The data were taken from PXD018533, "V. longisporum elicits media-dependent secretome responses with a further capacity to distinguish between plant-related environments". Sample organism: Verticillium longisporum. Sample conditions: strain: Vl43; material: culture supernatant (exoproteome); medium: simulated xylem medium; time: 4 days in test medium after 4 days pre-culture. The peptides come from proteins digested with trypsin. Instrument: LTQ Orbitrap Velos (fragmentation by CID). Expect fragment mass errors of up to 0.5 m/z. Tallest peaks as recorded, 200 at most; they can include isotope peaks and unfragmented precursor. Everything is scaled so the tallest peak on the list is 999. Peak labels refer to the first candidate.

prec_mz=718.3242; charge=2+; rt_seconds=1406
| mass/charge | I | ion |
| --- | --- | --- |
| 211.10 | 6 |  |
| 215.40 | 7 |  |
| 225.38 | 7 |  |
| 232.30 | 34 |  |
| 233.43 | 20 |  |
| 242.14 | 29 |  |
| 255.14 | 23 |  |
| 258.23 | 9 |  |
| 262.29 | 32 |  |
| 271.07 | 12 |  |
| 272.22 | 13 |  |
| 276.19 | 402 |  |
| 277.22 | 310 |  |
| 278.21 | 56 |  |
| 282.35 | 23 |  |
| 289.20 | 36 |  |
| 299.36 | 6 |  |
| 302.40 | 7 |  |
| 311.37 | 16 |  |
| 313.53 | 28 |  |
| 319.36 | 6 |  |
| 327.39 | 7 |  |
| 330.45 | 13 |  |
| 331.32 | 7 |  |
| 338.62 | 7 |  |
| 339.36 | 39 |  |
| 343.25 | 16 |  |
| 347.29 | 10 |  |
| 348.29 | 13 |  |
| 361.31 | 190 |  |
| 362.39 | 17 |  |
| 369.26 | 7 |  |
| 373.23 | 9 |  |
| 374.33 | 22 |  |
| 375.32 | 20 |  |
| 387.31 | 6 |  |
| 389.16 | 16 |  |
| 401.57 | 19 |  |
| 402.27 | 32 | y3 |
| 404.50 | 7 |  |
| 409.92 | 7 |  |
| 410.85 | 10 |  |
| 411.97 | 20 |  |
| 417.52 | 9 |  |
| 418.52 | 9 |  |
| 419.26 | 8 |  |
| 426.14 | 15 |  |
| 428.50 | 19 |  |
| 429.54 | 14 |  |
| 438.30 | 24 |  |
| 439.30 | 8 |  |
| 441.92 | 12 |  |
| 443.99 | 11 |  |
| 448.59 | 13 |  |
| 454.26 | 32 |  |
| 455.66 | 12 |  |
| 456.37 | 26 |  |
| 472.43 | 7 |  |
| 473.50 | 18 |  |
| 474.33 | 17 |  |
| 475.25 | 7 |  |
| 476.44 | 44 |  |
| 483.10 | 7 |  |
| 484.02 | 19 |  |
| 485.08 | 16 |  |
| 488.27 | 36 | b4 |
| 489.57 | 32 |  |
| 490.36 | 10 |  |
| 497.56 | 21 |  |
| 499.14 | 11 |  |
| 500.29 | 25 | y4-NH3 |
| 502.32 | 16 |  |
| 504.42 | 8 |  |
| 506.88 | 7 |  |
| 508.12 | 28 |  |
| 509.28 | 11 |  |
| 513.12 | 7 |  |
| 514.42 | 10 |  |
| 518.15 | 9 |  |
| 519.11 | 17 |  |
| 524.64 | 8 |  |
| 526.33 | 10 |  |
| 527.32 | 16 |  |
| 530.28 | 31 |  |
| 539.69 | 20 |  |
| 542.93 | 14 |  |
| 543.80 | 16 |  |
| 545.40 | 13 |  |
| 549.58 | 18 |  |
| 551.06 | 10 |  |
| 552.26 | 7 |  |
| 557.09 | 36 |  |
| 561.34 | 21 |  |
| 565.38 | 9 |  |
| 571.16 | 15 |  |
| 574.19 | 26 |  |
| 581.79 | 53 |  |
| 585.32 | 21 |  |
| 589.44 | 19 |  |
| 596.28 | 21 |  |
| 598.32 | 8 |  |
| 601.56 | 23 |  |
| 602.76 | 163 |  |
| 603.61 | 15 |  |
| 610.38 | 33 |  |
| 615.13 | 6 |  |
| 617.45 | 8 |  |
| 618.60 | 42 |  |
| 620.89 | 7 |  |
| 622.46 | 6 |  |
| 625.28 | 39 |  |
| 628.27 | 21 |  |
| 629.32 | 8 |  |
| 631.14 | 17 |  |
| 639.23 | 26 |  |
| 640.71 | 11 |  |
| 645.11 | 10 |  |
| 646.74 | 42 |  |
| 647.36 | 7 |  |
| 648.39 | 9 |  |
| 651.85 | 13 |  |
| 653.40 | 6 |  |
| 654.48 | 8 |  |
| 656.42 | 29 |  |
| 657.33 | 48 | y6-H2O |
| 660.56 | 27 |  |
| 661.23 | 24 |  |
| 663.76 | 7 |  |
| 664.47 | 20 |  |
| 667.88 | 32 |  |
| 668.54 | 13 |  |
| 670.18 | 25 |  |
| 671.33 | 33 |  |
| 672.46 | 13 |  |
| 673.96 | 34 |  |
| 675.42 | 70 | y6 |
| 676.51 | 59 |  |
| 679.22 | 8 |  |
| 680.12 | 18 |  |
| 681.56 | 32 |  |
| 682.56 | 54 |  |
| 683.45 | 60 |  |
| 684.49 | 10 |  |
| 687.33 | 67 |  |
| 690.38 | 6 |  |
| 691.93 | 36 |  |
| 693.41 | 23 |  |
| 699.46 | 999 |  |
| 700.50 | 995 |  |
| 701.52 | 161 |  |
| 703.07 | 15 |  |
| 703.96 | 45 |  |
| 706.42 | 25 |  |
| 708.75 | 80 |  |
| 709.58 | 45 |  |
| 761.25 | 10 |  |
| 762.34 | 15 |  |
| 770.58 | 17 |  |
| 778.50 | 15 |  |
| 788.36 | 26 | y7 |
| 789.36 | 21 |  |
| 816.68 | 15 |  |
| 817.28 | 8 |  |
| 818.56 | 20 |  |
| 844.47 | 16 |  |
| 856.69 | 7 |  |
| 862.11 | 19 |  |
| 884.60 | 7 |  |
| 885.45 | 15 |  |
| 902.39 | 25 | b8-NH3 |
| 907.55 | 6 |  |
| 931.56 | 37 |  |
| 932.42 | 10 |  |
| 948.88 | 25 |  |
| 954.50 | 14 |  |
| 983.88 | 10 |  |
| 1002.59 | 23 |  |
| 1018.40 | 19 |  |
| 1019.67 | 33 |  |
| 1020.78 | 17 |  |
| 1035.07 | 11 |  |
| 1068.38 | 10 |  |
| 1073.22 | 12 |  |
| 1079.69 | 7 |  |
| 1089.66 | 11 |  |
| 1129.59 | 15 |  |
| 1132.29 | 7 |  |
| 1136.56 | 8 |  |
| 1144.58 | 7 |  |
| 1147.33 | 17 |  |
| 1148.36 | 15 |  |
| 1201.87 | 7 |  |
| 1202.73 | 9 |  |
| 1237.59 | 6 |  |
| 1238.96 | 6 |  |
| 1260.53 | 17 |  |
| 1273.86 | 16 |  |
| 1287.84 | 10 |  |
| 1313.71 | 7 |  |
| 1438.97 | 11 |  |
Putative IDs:
#1 C(pam)NQAC(cam)IGTDLNR (toss-up)